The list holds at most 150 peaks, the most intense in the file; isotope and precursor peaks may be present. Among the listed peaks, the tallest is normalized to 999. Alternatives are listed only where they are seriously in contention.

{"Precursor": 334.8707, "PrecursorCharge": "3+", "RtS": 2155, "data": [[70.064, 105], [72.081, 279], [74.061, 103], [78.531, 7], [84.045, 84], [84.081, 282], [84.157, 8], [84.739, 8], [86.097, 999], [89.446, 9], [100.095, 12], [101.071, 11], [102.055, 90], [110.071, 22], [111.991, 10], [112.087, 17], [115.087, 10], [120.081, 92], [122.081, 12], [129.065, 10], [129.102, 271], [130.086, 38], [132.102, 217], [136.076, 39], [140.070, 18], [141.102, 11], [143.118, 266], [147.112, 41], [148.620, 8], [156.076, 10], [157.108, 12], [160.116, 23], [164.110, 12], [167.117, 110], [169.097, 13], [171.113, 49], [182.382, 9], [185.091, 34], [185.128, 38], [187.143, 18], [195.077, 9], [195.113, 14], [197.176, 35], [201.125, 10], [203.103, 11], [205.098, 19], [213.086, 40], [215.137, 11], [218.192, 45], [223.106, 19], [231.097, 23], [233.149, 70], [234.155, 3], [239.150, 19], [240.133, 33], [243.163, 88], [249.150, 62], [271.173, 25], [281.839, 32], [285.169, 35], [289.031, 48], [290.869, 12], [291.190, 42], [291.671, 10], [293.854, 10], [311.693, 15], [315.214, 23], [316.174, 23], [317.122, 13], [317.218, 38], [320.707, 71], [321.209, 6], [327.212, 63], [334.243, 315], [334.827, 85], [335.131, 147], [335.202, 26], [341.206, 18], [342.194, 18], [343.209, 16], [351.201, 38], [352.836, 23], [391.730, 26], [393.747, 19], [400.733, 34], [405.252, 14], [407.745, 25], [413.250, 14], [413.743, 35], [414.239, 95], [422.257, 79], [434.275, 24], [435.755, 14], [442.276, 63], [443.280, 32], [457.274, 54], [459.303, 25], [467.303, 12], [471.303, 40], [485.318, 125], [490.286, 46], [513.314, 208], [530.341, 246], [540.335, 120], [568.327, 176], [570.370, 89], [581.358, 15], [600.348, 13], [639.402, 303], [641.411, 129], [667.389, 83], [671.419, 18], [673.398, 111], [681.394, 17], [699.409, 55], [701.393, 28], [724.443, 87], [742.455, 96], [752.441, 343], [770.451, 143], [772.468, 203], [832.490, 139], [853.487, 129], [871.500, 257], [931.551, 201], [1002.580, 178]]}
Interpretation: AVRSVKETL [very high, 99%]
PTMs: none | Molecular formula: C43H79N13O14 | Intensity explained: 52% | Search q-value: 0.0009 | Source protein: Mitochondrial ubiquitin ligase activator of NFKB 1 (MUL1, Q969V5) | Taxon: Homo sapiens | Precursor neutral mass: 1001.590 Da | Order not fixed by the main ion series: none
Fragment assignments:
  86.097 immonium L/I
  752.441 b7-H2O
  84.081 immonium K-NH3
  72.081 immonium V
  143.118 a2
  871.500 b8
  132.102 y1
  513.314 b5
  931.551 y8
  770.451 b7
  832.490 y7
  641.411 b6
  853.487 b8-H2O
  485.318 a5
  74.061 immonium T
  742.455 a7
  414.239 b4
  102.055 immonium E
  84.045 immonium E-H2O
  233.149 y2
  442.276 internal VRSV
  327.212 b3
  457.274 y8-H2O++
  171.113 b2
  490.286 y4
  471.303 internal RSVK
  213.086 internal ET-H2O
  443.280 internal VRSV iso1
  407.745 y7-H2O++
  231.097 internal ET
  112.087 immonium R-NH3
  343.209 internal VRS
  164.110 b3++
  203.103 internal ET-CO
  215.137 y2-H2O

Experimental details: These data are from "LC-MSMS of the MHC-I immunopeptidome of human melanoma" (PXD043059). The sample was obtained from Homo sapiens. Conditions of this sample: extract: MHC class I immunoprecipitated peptides. These are peptides measured without any protease digest. The measurements were made on orbitrap.